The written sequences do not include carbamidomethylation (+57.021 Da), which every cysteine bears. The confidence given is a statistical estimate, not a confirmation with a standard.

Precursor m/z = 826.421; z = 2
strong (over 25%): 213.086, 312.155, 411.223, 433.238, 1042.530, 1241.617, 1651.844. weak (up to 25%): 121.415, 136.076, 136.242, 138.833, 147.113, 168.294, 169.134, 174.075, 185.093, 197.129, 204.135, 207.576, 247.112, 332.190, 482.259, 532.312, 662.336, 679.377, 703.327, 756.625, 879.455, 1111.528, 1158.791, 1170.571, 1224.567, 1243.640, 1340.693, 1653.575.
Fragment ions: y1 +K (147.11), y2 +G (204.14), y3 +Q (332.19), y4 +T (433.24), y5 +V (532.31), y6 +F (679.38), y8 +AE (879.46), y9 +Y (1042.53), y10 +Q (1170.57), y11 +A (1241.62), y12 +V (1340.69), b2 +DP (213.09), b3 +V (312.16), b4 +V (411.22), b5 +A (482.26), y11-NH3 (1224.57), y12-NH3++ (662.34), a2 (185.09), internal PV-CO (169.13), internal PV (197.13), Y immonium (136.08)
Assignment: DPVVAQYAEFVTQGK
Probability correct: 99%
Elemental formula: C75H114N18O24
Calculated mass: 1650.8253 Da
Explained intensity: 78%
Species: Trichoplusia ni
Order not fixed by the main ion series: D1-P2, A8-E9

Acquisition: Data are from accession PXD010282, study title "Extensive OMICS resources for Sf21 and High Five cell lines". Species listed for the study: Spodoptera frugiperda and Trichoplusia ni. Conditions of this sample: strain: High Five; material: cells; extract: tryptic peptides, high pH reversed-phase prefractionated; method: MaxQuant Andromeda peak list, HCD FTMS. Digest: trypsin. The peak lists were processed by MaxQuant, which moves fragments of known charge to their 1+ m/z.